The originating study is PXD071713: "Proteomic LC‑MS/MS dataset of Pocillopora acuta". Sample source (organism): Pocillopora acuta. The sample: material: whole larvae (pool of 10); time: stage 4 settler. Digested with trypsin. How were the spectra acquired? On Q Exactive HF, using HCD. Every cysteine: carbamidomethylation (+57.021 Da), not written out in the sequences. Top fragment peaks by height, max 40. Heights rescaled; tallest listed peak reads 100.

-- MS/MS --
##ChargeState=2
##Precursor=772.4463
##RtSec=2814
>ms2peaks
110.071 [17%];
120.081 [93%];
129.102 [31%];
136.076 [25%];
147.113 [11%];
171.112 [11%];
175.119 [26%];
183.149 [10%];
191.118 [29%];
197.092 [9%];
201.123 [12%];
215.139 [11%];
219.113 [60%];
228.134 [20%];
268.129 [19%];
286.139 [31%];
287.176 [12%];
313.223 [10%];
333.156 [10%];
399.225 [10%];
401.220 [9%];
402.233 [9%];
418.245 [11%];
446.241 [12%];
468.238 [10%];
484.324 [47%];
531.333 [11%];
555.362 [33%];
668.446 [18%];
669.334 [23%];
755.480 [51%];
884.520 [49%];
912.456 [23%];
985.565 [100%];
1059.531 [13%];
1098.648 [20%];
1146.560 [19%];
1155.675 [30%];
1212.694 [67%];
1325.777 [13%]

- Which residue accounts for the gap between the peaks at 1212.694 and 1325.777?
  The gap amounts to 113.083; the matching residue is leucine or isoleucine (L/I) at residue mass 113.084.

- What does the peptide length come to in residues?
  Peptide length = 15 residues.

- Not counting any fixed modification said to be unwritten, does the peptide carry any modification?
  No.

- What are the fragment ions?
    175.119 y1+
  484.324 y4+
  555.362 y5+
  668.446 y6+
  755.480 y7+
  884.520 y8+
  985.565 y9+
  1098.648 y10+
  1155.675 y11+
  1212.694 y12+
  1325.777 y13+
  219.113 b2+
  446.241 b5+
  191.118 a2+
  418.245 a5+
  171.112 LG internal
  201.123 SL internal
  215.139 LT internal
  228.134 LGG internal
  120.081 immonium F

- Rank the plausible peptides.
  #1 FALGGLTESLAPVLR - confident